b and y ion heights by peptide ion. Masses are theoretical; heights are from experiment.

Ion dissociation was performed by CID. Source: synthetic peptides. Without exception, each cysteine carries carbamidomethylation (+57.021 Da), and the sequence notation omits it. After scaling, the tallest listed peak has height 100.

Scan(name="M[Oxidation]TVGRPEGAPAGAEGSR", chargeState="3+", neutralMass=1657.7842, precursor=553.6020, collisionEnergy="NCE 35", mz=np.array([249.090,319.172,329.671,348.159,372.685,408.204,448.215,458.221,506.748,519.252,542.266,561.281,570.777,576.274,606.296,627.813,647.311,656.324,670.817,705.858,744.363,756.382,872.422,915.435]), intensity=np.array([5,6,2,4,100,2,6,21,5,7,21,3,3,27,4,2,11,53,2,42,27,6,2,23]), label=["b2","y3","b6^2","b3","y8^2","y9^2","y4","b9^2","b10^2","y5","b11^2","b5","b12^2","y6","b13^2","y13^2","y7","y14^2","b14^2","y15^2","y8","y16^2","y10","b9"])

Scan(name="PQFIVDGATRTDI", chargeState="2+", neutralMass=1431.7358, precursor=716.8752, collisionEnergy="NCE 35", mz=np.array([226.119,348.177,367.196,373.187,474.243,486.271,504.278,530.785,543.291,585.340,593.814,604.320,605.325,651.328,668.349,676.362,700.366,733.384,757.388,828.425,848.411,929.473,947.479,1060.563,1085.574,1186.621,1207.632,1301.648]), intensity=np.array([16,2,2,30,2,31,9,2,18,82,16,4,16,100,5,7,43,62,2,5,56,6,63,26,7,3,48,2]), label=["b2","y3","y7^2","b3","y9^2","b4","y4","y10^2","b10^2","b5","b11^2","y11^2","y5","b12^2","y12^2","y6","b6","y7","b7","b8","y8","b9","y9","y10","b10","b11","y11","b12"])

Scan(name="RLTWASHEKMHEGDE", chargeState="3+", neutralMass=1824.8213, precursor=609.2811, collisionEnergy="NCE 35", mz=np.array([263.087,358.198,371.240,423.177,426.727,449.151,487.698,491.249,555.296,556.227,557.319,586.210,599.743,620.816,628.357,689.346,715.389,717.251,753.867,778.825,782.378,835.367,839.891,845.346,852.448,974.388,981.490,1111.447]), intensity=np.array([10,3,3,3,23,10,16,58,23,35,16,32,68,13,23,100,45,16,42,3,23,10,71,26,10,23,6,3]), label=["y2","b6^2","b3","y7^2","b7^2","y4","y8^2","b8^2","b9^2","y9^2","b4","y5","y10^2","b10^2","b5","b11^2","b6","y6","b12^2","y13^2","b13^2","y14^2","b14^2","y7","b7","y8","b8","y9"])

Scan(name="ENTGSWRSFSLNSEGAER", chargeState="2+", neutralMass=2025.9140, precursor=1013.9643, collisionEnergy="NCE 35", mz=np.array([432.220,561.263,648.295,675.273,676.831,762.338,769.871,813.387,826.869,831.374,841.898,875.422,892.422,918.406,949.443,962.454,1065.475,1109.522,1152.507,1196.554,1265.591,1379.634,1466.666,1595.708,1652.730,1723.767,1852.810]), intensity=np.array([36,5,11,2,2,14,7,5,5,11,5,14,11,5,100,20,7,16,5,34,7,9,5,32,2,5,14]), label=["y4","y5","y6","b6","y12^2","y7","y13^2","y14^2","b15^2","b7","y15^2","y8","y16^2","b8","y17^2","y9","b9","y10","b10","y11","b11","b12","b13","b14","b15","b16","b17"])

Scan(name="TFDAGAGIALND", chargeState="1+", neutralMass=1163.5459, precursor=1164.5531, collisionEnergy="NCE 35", mz=np.array([432.209,435.187,545.293,563.246,602.314,620.267,673.352,730.373,733.352,801.410,804.389,916.437,917.473,1031.516]), intensity=np.array([4,1,15,5,49,12,16,24,83,23,72,18,100,63]), label=["y4","b4","y5","b6","y6","b7","y7","y8","b8","y9","b9","y10","b10","b11"])

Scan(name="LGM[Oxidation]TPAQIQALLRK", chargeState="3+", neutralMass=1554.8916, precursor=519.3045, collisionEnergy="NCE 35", mz=np.array([171.113,318.148,364.742,416.298,419.196,421.285,485.314,529.382,569.359,600.419,619.883,693.400,705.400,715.344,721.911,728.478,841.562]), intensity=np.array([4,5,2,2,6,3,1,2,72,6,82,56,4,3,100,5,1]), label=["b2","b3","y6^2","y3","b4","y7^2","y8^2","y4","y10^2","y5","y11^2","y12^2","b13^2","b7","y13^2","y6","y7"])

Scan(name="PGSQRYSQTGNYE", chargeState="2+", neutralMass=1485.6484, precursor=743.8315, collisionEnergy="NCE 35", mz=np.array([242.114,311.124,370.172,425.167,452.717,482.188,503.241,526.273,531.752,559.249,583.236,588.773,623.278,666.794,670.305,689.337,695.305,711.294,776.369,798.326,904.427,961.390,1005.475,1062.496,1117.491,1176.539,1245.549,1332.582,1389.603]), intensity=np.array([3,13,3,2,1,4,5,12,2,1,15,60,1,1,100,17,7,11,10,5,38,7,17,13,4,13,1,2,1]), label=["b3","y2","b4","y3","b8^2","y4","b9^2","b5","b10^2","y9^2","y5","b11^2","y10^2","y11^2","b12^2","b6","y12^2","y6","b7","y7","b8","y8","b9","b10","y9","b11","y10","y11","y12"])

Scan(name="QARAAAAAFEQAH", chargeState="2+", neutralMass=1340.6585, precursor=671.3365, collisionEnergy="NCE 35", mz=np.array([227.114,355.172,356.204,427.241,429.733,484.215,494.254,498.278,558.283,569.315,571.789,593.802,607.307,631.283,640.353,702.321,711.390,773.358,844.395,858.458,915.432,986.469,987.501,1115.559,1142.570,1186.596]), intensity=np.array([13,5,3,2,2,6,8,6,12,7,4,18,2,14,14,5,26,6,4,21,4,4,29,32,2,100]), label=["y2","y3","b3","b4","b9^2","y4","b10^2","b5","b11^2","b6","y11^2","b12^2","y12^2","y5","b7","y6","b8","y7","y8","b9","y9","y10","b10","b11","y11","b12"])

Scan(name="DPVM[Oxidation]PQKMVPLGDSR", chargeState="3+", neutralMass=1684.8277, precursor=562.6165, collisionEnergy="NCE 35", mz=np.array([262.151,312.155,322.672,372.206,406.702,434.199,459.191,472.222,501.774,521.757,547.283,556.244,570.283,614.329,626.825,644.336,655.336,684.302,687.847,712.849,737.381,743.405,756.365,812.397,943.438,1042.506]), intensity=np.array([7,1,26,2,1,8,5,16,2,100,7,6,1,8,7,76,2,2,6,8,6,3,1,1,6,12]), label=["y2","b3","y6^2","y7^2","b7^2","y4","b4","b8^2","y9^2","b9^2","y5","b5","b10^2","y11^2","b11^2","y6","b12^2","b6","y12^2","b13^2","y13^2","y7","b14^2","b7","b8","b9"])

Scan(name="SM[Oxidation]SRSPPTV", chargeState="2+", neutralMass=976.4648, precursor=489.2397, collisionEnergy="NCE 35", mz=np.array([219.134,235.075,316.187,322.107,331.650,372.206,380.176,413.239,430.700,445.724,478.208,500.271,565.240,656.373,662.293,743.405,759.345,860.393]), intensity=np.array([2,12,14,2,8,4,31,48,100,4,21,13,38,5,5,35,2,11]), label=["y2","b2","y3","b3","b6^2","y7^2","b7^2","y4","b8^2","y8^2","b4","y5","b5","y6","b6","y7","b7","b8"])

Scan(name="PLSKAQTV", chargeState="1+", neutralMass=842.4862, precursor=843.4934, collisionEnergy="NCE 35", mz=np.array([298.176,418.230,426.271,497.308,546.325,625.367,633.357,726.414,746.441]), intensity=np.array([10,2,54,43,21,88,44,100,4]), label=["b3","y4","b4","b5","y5","b6","y6","b7","y7"])

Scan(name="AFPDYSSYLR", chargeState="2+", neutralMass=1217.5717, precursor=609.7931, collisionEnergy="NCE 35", mz=np.array([219.113,500.740,594.256,625.330,1000.473]), intensity=np.array([2,100,1,1,15]), label=["b2","y8^2","b5","y5","y8"])

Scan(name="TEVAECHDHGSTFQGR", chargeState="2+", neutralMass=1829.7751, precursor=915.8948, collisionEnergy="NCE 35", mz=np.array([330.166,360.199,401.203,502.731,507.267,530.246,571.260,608.315,651.276,690.276,695.347,715.797,736.299,751.315,752.369,800.850,827.335,828.839,889.427,942.362,1004.454,1079.421,1136.443,1141.513,1223.475,1301.544,1430.587,1471.591,1501.624,1599.649,1600.692]), intensity=np.array([2,3,1,1,9,3,5,6,16,6,10,9,5,21,56,42,12,4,100,46,27,24,5,21,7,16,4,1,3,2,3]), label=["b3","y3","b4","y9^2","y4","b5","y10^2","y5","y11^2","b6","y6","y12^2","b13^2","y13^2","y7","y14^2","b7","b15^2","y8","b8","y9","b9","b10","y10","b11","y11","y12","b13","y13","b14","y14"])